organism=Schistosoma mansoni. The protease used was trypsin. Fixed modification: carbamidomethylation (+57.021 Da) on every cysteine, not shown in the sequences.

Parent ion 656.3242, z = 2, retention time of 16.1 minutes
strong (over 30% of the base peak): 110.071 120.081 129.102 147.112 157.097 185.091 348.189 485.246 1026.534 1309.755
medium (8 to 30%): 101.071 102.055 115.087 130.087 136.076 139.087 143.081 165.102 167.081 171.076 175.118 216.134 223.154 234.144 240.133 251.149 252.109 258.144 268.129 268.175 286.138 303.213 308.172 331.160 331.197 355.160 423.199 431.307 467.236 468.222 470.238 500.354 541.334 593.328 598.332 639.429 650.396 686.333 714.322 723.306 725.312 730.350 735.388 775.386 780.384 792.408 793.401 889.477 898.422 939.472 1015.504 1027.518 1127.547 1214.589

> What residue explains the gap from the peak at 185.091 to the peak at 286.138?
The distance between the peaks is 101.047, which fits the residue mass of threonine (T), 101.048.

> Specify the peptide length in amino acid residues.
Residue count: 12.

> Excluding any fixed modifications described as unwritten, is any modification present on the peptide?
No, nothing to report.

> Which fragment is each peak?
147.112 y1+, 234.144 y2+, 348.189 y3+, 485.246 y4+, 598.332 y5+, 735.388 y6+, 792.408 y7+, 939.472 y8+, 470.238 y8++, 1127.547 y10+, 1214.589 y11+, 185.091 b2+, 286.138 b3+, 714.322 b7+, 129.102 y1-H2O+, 130.087 y1-NH3+, 216.134 y2-H2O+, 331.160 y3-NH3+, 467.236 y4-H2O+, 468.222 y4-NH3+, 775.386 y7-NH3+, 167.081 b2-H2O+, 268.129 b3-H2O+, 355.160 b4-H2O+, 157.097 a2+, 258.144 a3+, 223.154 int HL-CO, 251.149 int HL, 252.109 int HN, 308.172 int GHL, 110.071 imm. H, 120.081 imm. F

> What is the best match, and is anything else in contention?
PSTSFGHLHNSK - 99%

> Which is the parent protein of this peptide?
Uncharacterized protein (A0A5K4EAW1), residues 751 to 762; the same sequence is also encoded elsewhere (other genes: 1).

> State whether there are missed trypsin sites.
Zero.